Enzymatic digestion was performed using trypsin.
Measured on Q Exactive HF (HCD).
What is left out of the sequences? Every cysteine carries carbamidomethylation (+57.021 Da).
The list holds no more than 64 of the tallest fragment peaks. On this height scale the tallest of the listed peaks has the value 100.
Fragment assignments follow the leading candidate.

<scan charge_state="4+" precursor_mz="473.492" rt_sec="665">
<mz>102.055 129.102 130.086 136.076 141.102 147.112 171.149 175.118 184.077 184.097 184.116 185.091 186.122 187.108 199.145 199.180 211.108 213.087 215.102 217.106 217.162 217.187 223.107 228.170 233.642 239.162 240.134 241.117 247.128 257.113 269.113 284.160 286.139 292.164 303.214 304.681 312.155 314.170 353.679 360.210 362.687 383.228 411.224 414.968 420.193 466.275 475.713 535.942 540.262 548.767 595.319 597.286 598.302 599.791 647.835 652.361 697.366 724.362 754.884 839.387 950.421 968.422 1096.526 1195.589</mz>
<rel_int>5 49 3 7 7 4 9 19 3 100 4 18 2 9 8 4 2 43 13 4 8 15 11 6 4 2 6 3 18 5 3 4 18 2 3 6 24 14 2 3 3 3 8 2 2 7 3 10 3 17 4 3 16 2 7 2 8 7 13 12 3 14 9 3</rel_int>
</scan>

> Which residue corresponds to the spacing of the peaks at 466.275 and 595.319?
The observed gap, 129.044, agrees with the residue mass of glutamate (E), 129.043.

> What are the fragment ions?
int. PDV (312.155), y1 (175.118), b2 (286.139), y8++ (548.767), y9++ (598.302), y7 (968.422), int. DVV (314.170), y12++ (754.884), y6 (839.387), y13+++ (535.942), y8 (1096.526), int. PDVV (411.224), y11++ (697.366), y3 (466.275), y5 (724.362), y10++ (647.835), Y immonium (136.076), E immonium (102.055), y4 (595.319), y3++ (233.642), b2-NH3 (269.113), y2 (303.214), y7-H2O++ (475.713), y9 (1195.589), b5 (597.286), int. K(succ)PDV (540.262), y7-H2O (950.421), y5++ (362.687), y5-H2O++ (353.679), y6++ (420.193)

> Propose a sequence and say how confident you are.
GK(succ)PDVVVKEDEEYKR (99%)

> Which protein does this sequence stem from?
Acetyl-CoA acetyltransferase, mitochondrial (Acat1, Q8QZT1), residues 241 to 255.